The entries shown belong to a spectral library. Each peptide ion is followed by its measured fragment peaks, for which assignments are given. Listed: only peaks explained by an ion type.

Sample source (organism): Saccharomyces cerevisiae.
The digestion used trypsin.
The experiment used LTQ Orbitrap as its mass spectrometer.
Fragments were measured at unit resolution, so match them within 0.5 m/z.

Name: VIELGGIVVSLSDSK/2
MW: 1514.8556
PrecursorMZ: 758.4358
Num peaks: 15
234.2 7 y2
342.2 12 b3
349.1 17 y3
436.3 33 y4
652.2 26 y13 2+
749.3 100 parent-H2O 2+
1044.4 6 y11-NH3
1080.6 18 b11
1156.6 8 y12-H2O
1167.5 16 b12
1174.5 33 y12
1282.7 10 b13
1285.6 8 y13-H2O
1303.7 17 y13
1369.7 6 b14
Posterior probability: 90%